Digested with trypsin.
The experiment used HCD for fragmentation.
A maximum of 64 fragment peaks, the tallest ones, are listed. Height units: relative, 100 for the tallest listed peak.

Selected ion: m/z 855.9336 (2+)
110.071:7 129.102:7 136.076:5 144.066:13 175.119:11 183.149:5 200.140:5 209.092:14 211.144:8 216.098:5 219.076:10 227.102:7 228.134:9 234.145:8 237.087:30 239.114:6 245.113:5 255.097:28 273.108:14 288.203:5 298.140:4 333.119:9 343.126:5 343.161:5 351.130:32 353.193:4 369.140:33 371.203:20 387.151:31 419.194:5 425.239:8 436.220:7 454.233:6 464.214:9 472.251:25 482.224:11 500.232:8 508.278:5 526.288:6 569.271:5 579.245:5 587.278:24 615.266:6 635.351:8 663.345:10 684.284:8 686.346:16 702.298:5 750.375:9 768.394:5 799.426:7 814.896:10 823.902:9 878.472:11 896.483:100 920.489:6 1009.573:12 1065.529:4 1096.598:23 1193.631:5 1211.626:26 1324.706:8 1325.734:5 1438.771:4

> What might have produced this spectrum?
[Acetyl]-ETNLDSLPLVDTHSK, almost certain, 99%

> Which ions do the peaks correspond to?
110.071 imm H, 129.102 y1-H2O+, 144.066 a1+, 183.149 int LP-CO, 200.140 int NL-CO, 211.144 int LP, 216.098 int TN, 228.134 int NL, 234.145 y2+, 239.114 int TH, 245.113 a2+, 255.097 b2-H2O+, 273.108 b2+, 343.161 int NLD, 353.193 y3-H2O+, 369.140 b3-H2O+, 371.203 y3+, 387.151 b3+, 425.239 int PLVD, 472.251 y4+, 482.224 b4-H2O+, 500.232 b4+, 526.288 int PLVDT, 569.271 y5-H2O+, 587.278 y5+, 615.266 b5+, 663.345 int PLVDTH, 684.284 b6-H2O+, 686.346 y6+, 702.298 b6+, 799.426 y7+, 878.472 y8-H2O+, 896.483 y8+, 1009.573 y9+, 1096.598 y10+, 1211.626 y11+, 1324.706 y12+

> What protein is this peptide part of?
Vimentin (VIM, P08670), residues 425 to 439.

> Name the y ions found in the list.
y2, y3, y4, y5, y6, y7, y8, y9, y10, y11 and y12.

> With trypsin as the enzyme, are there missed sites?
No missed sites.